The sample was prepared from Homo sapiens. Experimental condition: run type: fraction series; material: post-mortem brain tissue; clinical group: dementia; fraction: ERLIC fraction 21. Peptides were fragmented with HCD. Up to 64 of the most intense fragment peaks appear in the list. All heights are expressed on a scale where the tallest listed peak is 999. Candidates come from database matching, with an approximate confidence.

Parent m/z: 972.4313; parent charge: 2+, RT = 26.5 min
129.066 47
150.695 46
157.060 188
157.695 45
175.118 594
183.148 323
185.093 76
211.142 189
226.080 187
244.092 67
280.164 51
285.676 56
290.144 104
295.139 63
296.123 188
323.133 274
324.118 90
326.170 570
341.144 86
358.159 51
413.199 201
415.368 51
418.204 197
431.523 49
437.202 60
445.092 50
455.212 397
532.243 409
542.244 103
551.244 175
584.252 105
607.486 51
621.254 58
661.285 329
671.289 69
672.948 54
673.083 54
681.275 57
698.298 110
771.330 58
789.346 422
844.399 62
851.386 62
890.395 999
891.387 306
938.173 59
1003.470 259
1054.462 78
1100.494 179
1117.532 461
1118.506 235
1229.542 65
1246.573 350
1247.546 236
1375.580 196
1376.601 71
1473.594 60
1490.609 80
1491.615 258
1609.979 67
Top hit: [+42.0106]-NSPLDEENLTQENQDR (99%)
PTMs: acetylation on the N-terminus; Formula: C77H122N24O35; Calculated monoisotopic mass: 1942.8504 Da; Mass error: -1.2 ppm; Protein's organism: Homo sapiens; Measured neutral mass: 1942.848 Da
Peak identities: {"y7": 890.395, "y1": 175.118, "int(PLD)": 326.170, "y9": 1117.532, "y6": 789.346, "y4": 532.243, "int(PLDE)": 455.212, "y10": 1246.573, "y5": 661.285, "int(PL-CO)": 183.148, "b3-H2O": 323.133, "y8": 1003.470, "int(SPLD)": 413.199, "y3": 418.204, "int(PL)": 211.142, "b1": 157.060, "b2-H2O": 226.080, "y9-NH3": 1100.494, "b5-H2O": 551.244, "b6": 698.298, "int(PLDEE)": 584.252, "y2": 290.144, "b3-NH3": 324.118, "b3": 341.144, "y12": 1490.609, "b9": 1054.462, "int(SP)": 185.093, "b2": 244.092, "y10-NH3": 1229.542, "y12-NH3": 1473.594, "b4-NH3": 437.202, "y6-H2O": 771.330, "b6-NH3": 681.275, "int(LDE)": 358.159, "a1": 129.066}